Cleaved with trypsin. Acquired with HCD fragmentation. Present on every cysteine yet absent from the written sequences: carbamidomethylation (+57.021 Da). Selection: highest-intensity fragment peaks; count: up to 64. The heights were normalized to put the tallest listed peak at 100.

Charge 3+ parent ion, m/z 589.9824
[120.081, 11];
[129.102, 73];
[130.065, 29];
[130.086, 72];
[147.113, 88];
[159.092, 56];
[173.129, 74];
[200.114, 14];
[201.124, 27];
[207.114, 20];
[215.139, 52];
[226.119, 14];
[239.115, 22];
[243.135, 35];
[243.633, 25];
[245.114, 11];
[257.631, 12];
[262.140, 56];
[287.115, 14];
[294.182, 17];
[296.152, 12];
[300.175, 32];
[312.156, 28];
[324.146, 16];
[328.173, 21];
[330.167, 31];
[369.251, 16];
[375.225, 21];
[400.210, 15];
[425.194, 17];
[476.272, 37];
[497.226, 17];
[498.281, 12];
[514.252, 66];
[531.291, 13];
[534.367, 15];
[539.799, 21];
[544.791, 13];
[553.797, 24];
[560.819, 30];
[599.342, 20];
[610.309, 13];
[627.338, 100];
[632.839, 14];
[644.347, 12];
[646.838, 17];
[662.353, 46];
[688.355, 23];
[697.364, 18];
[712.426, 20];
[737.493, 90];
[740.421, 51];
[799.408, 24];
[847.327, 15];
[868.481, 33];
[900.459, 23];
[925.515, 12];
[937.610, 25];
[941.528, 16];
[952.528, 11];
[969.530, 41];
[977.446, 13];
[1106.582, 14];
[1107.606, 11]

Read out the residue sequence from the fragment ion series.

In neutral form, the 3+ precursor at m/z 589.9824 has a mass of 1766.925 Da.

With water plus a proton (19.018) as the starting point, the y ladder from the C-terminus reads:
y1 147.113: +128.095 = K
y2 262.140: +115.027 = D
y3 375.225: +113.085 = L/I
y4 476.272: +101.047 = T
y5 662.353: +186.081 = W
y6 799.408: +137.055 = H
y7 900.459: +101.051 = T
From the last y ion to the whole peptide (MH+): 867.47 = a gap, left open

b ladder, starting at 1.007 for a proton, read from the N-terminus:
b? 200.114: +199.107 = a gap that may be A + Q (this step gives no order)
b? 328.173: +128.059 = Q
b? 514.252: +186.079 = W
b? 627.338: +113.086 = L/I
b? 740.421: +113.083 = L/I
b? 868.481: +128.060 = Q
b? 969.530: +101.049 = T
b? 1106.582: +137.052 = H

What the steps support is (199.107 Da)QWLLQTHWTLDK; they leave the rest open. Each L may be isoleucine.

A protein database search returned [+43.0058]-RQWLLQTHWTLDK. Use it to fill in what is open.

The gap of 199.107 is [+43.0058]-R, calculated 199.107.
The whole peptide comes to 1766.922 Da, against 1766.925 measured.

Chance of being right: 0.99
Explained peaks:
129.102 y1-18
130.086 y1-17
147.113 y1
159.092 Imm-W
200.114 b1
215.139 internal TL
239.115 internal TH
245.114 y2-17
257.631 b3^2+
262.140 y2
296.152 internal HW-28
300.175 a2
312.156 internal TLD-18
324.146 internal HW
328.173 b2
330.167 internal TLD
375.225 y3
400.210 y6^2+
425.194 internal THW
476.272 y4
497.226 b3-17
514.252 b3
544.791 b8-18^2+
553.797 b8^2+
599.342 a4
610.309 b4-17
627.338 b4
644.347 y5-18
646.838 b9^2+
662.353 y5
688.355 b10-18^2+
697.364 b10^2+
712.426 a5
740.421 b5
799.408 y6
868.481 b6
900.459 y7
941.528 a7
969.530 b7
1106.582 b8